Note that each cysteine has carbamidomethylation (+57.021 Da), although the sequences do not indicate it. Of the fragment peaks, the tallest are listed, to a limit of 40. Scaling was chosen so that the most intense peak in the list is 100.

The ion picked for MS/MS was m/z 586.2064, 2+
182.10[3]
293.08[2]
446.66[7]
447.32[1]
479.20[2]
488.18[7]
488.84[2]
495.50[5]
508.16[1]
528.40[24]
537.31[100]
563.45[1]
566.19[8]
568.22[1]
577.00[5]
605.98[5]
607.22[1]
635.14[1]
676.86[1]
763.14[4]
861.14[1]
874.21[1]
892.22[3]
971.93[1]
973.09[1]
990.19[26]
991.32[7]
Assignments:
y4 605.98
b5 566.19
b7 +S(ph)Q 861.14
b8 +E 990.19
b8(2+) 495.50
y4-98 508.16
y7-98 874.21
b6-98 635.14
b7-98 763.14
b8-98 892.22
b8-98(2+) 446.66
precursor-98(2+) 537.31
precursor-18(2+) 577.00
b8 iso1 991.32
Likeliest peptide: KAS(ph)QAS(ph)QEY
How sure: 99%
Other contenders: none
Modified residues: phosphorylation on S3 and phosphorylation on S6; Formula: C42H68N12O23P2; Calculated monoisotopic mass: 1170.3996 Da; Mass error: -1.1 ppm; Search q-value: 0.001; Protein match: Histone H2AX (H2ax, P27661); Position in protein: 135-143; Species: Mus musculus; Order taken from the database: K1-A5, S6-Q7

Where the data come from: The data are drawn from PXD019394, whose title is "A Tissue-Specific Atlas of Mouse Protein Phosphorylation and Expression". Biological source: Mus musculus. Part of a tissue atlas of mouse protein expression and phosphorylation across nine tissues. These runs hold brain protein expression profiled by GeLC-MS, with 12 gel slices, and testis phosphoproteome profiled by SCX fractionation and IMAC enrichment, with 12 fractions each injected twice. Sample details: run type: fraction series; material: testis; extract: phosphopeptides, SCX-IMAC enrichment; fraction: 2. Proteolytic enzyme: trypsin. Fragmentation was carried out by CID, with LTQ Orbitrap as the instrument. Low-resolution MS/MS; allow 0.5 m/z on fragment masses.